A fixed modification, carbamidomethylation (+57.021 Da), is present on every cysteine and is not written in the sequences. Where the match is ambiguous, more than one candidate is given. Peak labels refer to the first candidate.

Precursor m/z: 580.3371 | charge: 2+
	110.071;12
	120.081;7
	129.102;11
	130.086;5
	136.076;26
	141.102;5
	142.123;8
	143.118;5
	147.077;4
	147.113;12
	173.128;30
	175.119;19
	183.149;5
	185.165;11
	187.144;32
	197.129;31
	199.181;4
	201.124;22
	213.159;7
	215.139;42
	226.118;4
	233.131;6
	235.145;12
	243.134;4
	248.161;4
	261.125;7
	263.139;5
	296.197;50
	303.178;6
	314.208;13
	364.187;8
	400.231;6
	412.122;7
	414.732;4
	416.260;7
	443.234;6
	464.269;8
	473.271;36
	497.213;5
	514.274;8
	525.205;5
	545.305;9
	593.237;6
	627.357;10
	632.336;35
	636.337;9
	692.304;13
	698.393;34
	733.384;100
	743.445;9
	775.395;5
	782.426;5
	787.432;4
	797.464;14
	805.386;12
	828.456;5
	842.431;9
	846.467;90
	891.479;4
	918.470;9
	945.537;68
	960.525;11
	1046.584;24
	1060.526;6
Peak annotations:
175.119,y1
303.178,y2
416.260,y3
545.305,y4
632.336,y5
733.384,y6
846.467,y7
945.537,y8
473.271,y8²⁺
1046.584,y9
215.139,b2
314.208,b3
828.456,y7-H2O
414.732,y7-H2O²⁺
464.269,y8-H2O²⁺
197.129,b2-H2O
296.197,b3-H2O
187.144,a2
173.128,internal TV-CO
185.165,internal VL-CO
201.124,internal TV
213.159,internal VL
Likeliest peptide: ITVLTSELQR 99%
Modifications: none
Monoisotopic mass: 1158.6608 Da
Intensity explained: 65%
Residues the ladder does not order: none
Probably co-isolated: EILLVCEER (2+, m/z 580.80): b2 243.134, y4 593.237, y5 692.304, y6 805.386, y7 918.470

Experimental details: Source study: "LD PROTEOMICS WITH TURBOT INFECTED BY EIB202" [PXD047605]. The sample was taken from Scophthalmus maximus. Recorded for this sample: material: liver lipid droplets; time: 48 hours post-injection; treatment: PBS injection (control). Protease for the digest: trypsin. Acquisition details: instrument Q Exactive HF, fragmentation HCD.